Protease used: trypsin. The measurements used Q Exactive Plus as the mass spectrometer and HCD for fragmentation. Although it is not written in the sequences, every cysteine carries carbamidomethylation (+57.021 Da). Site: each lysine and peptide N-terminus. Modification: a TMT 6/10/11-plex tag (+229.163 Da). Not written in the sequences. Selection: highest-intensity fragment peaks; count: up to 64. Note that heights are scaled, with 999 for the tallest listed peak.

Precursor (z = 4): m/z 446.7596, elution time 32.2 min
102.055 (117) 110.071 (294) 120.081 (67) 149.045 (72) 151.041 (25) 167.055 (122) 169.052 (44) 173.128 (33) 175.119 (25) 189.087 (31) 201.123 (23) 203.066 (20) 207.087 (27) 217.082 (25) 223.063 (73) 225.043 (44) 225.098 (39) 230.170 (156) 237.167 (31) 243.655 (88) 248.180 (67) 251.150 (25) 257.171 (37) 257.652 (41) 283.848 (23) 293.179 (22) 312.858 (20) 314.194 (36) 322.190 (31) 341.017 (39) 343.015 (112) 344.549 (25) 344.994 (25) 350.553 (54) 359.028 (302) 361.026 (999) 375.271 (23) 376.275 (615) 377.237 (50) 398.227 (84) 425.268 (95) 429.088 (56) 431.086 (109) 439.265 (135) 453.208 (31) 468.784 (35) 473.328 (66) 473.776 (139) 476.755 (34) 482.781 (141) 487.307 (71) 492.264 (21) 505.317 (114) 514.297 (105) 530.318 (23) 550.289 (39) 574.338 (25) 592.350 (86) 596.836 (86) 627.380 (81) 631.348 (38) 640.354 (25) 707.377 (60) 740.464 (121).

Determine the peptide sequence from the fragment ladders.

Precursor neutral mass is 1783.009 Da (m/z 446.7596, charge state 4+).

The y ions, taken from the C-terminus, build up from water plus a proton (19.018):
y1 376.275: +357.257 = K(+229.16)
y2 505.317: +129.042 = E
y3 592.350: +87.033 = S
y4 707.377: +115.027 = D
Intact peptide (MH+) less the final y ion: 1076.64 = an open gap

b series | from N-terminus | start H+ (1.007):
b1 377.237: +376.230 = F with the terminal +229.16
b2 514.297: +137.060 = H
b3 627.380: +113.083 = L/I
b4 740.464: +113.084 = L/I

The complement of y 707.377 lies 337.18 from b 740.464: an open gap

Reading, N- to C-terminus: FHLL[337.18]DSEK (unresolved stretches are given as masses). Any L could be I.

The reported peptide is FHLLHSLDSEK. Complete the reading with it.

337.18 Da is HSL, whose residues add up to 337.175.
The whole peptide comes to 1783.003 Da, against 1783.009 measured.

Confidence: 0.99
Matched peaks:
ion	m/z
y1	376.275
y2	505.317
y3	592.350
y4	707.377
b1	377.237
b2	514.297
b2^2	257.652
b3	627.380
b3^2	314.194
b4	740.464
b5^2	439.265
b5^3	293.179
b6^2	482.781
b6^3	322.190
b8^2	596.836
b8^3	398.227
b9^2	640.354
y2-H2O	487.307
y3-H2O	574.338
b6-H2O^2	473.776
b7-H2O^2	530.318
b9-H2O^2	631.348
SL-CO internal	173.128
SE-CO internal	189.087
SL internal	201.123
DS internal	203.066
HS-H2O internal	207.087
SE internal	217.082
HS internal	225.098
HL internal	251.150
HSLD internal	453.208
imm(E)	102.055
imm(H)	110.071
imm(F)	120.081
intact tag	230.170